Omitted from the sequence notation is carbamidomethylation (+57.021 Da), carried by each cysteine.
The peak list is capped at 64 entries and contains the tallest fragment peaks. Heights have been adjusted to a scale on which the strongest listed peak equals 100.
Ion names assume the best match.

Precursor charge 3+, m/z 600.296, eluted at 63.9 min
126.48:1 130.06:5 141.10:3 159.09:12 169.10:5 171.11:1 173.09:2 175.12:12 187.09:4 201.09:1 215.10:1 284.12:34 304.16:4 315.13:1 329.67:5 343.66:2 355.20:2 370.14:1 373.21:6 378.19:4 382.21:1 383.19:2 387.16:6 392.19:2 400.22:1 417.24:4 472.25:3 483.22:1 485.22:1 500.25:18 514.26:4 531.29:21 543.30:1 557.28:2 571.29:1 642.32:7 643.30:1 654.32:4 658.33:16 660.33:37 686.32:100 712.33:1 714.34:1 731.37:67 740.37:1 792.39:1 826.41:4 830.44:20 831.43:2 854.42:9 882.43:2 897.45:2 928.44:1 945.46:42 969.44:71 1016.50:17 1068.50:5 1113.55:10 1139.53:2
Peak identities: 175.12 y1, 304.16 y2, 417.24 y3, 531.29 y4, 660.33 y5, 731.37 y6, 830.44 y7, 945.46 y8, 1016.50 y9, 1113.55 y10, 557.28 y10²⁺, 387.16 b3, 500.25 b4, 686.32 b5, 343.66 b5²⁺, 392.19 b6²⁺, 854.42 b7, 969.44 b8, 485.22 b8²⁺, 1068.50 b9, 1139.53 b10, 400.22 y3-NH3, 514.26 y4-NH3, 642.32 y5-H2O, 643.30 y5-NH3, 714.34 y6-NH3, 928.44 y8-NH3, 370.14 b3-NH3, 483.22 b4-NH3, 472.25 a4, 658.33 a5, 826.41 a7, 141.10 internal PA-CO, 169.10 internal PA, 171.11 internal VA, 173.09 internal AE-CO, 201.09 internal AE, 215.10 internal DV, 284.12 internal PAD, 315.13 internal AEN, 383.19 internal PADV, 571.29 internal RDLW, 159.09 imm W
Putative IDs:
1) DRDLWPADVAENLER, 0.99
Chemical formula: C77H119N23O27
Matched intensity: 93%
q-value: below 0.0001
Order not shown by the fragments: D1-D3

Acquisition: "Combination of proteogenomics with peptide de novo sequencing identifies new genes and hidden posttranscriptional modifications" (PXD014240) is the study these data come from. Sample origin: Sordaria macrospora. Experimental condition: strain: R19027 (wild type); genotype: wild type; genome: PRJNA391581; material: mycelium; time: 7 days; medium: BMM liquid medium; method: trypsin digestion, pH 8. Protease for the digest: trypsin.